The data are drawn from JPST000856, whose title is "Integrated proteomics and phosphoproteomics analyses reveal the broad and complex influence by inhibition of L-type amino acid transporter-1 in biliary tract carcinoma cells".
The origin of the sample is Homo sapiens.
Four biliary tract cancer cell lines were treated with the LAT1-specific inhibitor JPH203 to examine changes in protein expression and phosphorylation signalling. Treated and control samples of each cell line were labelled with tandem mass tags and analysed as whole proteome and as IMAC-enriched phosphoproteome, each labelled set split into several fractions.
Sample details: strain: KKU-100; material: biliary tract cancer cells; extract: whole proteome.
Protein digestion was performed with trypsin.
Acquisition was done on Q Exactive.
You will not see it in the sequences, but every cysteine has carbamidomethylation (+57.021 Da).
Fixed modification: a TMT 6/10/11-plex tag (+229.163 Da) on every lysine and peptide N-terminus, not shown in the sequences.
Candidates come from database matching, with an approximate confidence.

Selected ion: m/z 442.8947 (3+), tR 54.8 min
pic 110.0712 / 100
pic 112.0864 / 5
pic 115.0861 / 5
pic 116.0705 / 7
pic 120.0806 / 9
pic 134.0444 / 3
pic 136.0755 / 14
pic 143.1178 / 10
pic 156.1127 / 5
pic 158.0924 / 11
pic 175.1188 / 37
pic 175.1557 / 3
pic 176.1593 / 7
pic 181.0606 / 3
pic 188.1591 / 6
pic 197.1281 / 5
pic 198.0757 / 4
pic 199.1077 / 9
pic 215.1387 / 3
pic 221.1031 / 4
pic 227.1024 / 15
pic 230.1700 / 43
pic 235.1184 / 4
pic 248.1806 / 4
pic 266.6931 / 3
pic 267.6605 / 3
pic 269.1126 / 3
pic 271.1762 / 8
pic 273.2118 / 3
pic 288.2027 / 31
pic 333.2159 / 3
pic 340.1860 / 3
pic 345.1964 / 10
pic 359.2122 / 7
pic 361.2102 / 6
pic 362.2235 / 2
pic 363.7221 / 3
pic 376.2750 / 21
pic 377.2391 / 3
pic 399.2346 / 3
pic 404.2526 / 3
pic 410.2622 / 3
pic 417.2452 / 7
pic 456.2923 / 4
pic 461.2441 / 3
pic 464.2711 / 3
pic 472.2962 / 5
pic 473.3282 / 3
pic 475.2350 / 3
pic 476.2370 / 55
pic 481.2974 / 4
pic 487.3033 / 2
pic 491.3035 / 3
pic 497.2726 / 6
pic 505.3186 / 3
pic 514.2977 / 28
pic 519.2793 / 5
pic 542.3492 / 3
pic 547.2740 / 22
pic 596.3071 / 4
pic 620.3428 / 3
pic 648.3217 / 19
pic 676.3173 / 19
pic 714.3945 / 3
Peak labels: {"y(1) +R": 175.1188, "y(2) +L": 288.2027, "y(3) +E": 417.2452, "y(4) +P": 514.2977, "b(1) +M": 361.2102, "b(2) +D": 476.2370, "b(3) +A": 547.2740, "b(4) +E": 676.3173, "y(1)-NH3": 158.0924, "y(2)-NH3": 271.1762, "y(3)-H2O": 399.2346, "y(4)-NH3": 497.2726, "a(1)": 333.2159, "a(3)": 519.2793, "a(4)": 648.3217, "internal PE-CO": 199.1077, "internal PE": 227.1024, "internal HP": 235.1184, "internal PEL": 340.1860, "imm(H)": 110.0712, "imm(R-NH3)": 112.0864, "tag ion": 230.1700}
Plausible peptides:
* MDAEHPELR (confidence 0.99)
Mods: only the fixed ones
Elemental formula: C53[13C]4H92N15[15N]O18S
Calculated mass: 1325.6601 Da
Protein's organism: Homo sapiens
Residues whose order the peaks leave open: none